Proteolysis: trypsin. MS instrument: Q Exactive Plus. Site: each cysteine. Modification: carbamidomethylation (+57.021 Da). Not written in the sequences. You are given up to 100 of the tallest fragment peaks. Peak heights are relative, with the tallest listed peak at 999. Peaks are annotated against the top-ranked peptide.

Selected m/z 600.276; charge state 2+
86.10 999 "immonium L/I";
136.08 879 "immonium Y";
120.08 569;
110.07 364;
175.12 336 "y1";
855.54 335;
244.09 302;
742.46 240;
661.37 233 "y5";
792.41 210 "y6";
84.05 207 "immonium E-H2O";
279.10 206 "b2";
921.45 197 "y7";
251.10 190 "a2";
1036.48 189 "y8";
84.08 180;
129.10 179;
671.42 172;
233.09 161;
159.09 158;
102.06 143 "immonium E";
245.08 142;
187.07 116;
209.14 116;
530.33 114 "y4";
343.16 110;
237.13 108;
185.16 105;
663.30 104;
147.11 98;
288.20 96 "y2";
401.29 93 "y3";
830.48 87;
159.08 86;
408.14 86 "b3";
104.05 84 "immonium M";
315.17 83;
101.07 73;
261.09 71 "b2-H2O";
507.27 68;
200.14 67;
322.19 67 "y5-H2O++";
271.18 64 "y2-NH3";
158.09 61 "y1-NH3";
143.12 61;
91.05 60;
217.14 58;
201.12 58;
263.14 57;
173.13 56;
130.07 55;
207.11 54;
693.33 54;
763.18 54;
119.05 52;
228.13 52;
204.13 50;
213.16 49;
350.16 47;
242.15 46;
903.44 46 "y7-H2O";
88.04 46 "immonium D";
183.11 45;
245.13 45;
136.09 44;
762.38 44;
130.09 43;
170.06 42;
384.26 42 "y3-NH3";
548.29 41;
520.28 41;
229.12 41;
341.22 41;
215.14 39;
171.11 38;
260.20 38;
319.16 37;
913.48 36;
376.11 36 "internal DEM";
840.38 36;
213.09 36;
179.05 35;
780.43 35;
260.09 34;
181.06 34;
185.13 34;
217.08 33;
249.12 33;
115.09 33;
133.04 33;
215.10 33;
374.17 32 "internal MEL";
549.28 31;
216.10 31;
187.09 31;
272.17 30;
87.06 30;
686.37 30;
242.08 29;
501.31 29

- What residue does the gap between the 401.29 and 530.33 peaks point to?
  It works out to 129.04, which fits glutamate (E) (residue mass 129.04).

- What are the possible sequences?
  YDEMMELLR
Reliability: 99%
Also possible: none
Likely interfering peptide: DAGVIAGLNVLR, charge 2, m/z 599.35; its peaks: b2 187.07, b3 244.09, b4 343.16, y4 501.31, y6 671.42, y7 742.46, y8 855.54